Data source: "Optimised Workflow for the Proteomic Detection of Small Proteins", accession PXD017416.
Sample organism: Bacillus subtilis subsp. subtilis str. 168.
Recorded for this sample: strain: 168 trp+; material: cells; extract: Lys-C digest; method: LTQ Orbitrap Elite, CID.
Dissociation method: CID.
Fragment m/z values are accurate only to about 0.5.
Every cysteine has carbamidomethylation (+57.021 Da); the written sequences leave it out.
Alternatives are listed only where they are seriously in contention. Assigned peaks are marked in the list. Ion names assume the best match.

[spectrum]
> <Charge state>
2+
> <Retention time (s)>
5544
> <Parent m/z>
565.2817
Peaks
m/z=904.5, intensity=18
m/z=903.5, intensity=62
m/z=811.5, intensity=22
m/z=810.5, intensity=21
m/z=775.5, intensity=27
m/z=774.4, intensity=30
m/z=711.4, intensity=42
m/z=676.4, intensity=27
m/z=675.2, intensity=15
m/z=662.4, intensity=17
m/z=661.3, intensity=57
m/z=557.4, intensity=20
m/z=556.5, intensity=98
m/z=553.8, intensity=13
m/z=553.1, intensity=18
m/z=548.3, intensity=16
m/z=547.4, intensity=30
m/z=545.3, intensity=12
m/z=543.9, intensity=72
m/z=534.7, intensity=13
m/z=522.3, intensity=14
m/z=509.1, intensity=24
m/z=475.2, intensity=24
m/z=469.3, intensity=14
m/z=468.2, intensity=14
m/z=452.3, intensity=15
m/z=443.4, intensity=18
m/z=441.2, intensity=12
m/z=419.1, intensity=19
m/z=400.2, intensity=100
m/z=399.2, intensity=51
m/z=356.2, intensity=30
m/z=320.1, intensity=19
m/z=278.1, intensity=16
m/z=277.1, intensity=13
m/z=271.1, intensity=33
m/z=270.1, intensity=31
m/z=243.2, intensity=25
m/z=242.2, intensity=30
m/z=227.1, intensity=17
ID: no confident match